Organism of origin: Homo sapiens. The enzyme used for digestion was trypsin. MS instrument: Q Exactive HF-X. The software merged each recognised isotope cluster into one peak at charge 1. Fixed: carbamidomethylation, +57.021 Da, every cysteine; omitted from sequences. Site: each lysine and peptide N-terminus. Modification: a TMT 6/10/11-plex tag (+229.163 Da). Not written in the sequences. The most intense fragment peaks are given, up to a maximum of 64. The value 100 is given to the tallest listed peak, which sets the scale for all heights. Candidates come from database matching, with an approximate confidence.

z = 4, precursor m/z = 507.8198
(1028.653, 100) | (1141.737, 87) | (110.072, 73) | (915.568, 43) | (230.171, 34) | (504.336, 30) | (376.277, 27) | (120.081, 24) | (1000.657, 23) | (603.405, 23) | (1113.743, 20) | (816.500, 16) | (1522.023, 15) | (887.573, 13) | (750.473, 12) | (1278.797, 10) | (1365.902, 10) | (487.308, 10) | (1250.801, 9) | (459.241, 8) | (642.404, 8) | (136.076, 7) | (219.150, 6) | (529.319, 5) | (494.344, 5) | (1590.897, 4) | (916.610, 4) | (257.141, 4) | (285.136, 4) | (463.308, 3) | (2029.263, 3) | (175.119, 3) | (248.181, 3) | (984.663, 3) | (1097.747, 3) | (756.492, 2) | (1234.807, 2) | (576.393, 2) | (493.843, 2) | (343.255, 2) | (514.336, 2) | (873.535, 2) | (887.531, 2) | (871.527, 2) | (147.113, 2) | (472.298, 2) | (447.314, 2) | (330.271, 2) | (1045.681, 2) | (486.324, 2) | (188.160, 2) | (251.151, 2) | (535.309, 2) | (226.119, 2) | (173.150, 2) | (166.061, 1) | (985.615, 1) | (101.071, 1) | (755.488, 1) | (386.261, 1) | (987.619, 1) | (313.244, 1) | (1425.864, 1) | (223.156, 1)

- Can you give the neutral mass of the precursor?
  The expression (m/z − 1.00728) × 4 evaluates to 2027.250 Da.

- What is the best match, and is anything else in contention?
  GGDKVLLHFVQK - secure

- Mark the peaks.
  y1: 376.277
y2: 504.336
y3: 603.405
y4: 750.473
y5: 887.531
b3: 459.241
b4: 816.500
b5: 915.568
b6: 1028.653
b7: 1141.737
b8: 1278.797
b9: 1425.864
y2-H2O: 486.324
y2-NH3: 487.308
a5: 887.573
a6: 1000.657
a7: 1113.743
a8: 1250.801
int(LH-CO): 223.156
int(LH): 251.151
int(HF-CO): 257.141
int(HF): 285.136
immonium Q: 101.071
immonium H: 110.072
immonium F: 120.081
intact tag: 230.171

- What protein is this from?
  Prostamide/prostaglandin F synthase (PRXL2B, Q8TBF2), residues 154 to 165.

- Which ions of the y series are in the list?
  y1, y2, y3, y4 and y5.